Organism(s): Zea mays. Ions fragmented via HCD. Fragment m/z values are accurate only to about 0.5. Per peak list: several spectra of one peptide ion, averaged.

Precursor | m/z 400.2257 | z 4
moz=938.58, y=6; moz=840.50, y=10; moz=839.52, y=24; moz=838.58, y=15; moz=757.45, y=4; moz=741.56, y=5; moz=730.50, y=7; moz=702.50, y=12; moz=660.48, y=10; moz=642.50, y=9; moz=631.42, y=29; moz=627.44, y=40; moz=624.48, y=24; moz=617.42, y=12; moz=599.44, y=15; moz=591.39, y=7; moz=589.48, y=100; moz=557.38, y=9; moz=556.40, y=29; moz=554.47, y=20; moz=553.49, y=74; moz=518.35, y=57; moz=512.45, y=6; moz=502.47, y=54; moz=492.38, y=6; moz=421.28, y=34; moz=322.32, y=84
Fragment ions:
y4: 502.47
y5: 589.48
y6: 660.48
b3: 322.32
b5: 556.40
b6: 627.44
b8: 839.52
b9: 938.58
y6-18: 642.50
y7-18: 741.56
b12^2 or a6: 599.44
b5 isotope: 557.38
b8 isotope: 840.50
ID: AHIPHAPDVASTLLR (confidence 99%)
Chemical formula: C71H116N22O20; Intensity explained: 56%; Bonds covered: 7 of 14; Residues whose order the peaks leave open: A1-I3, P4-H5, P7-D8, T12-R15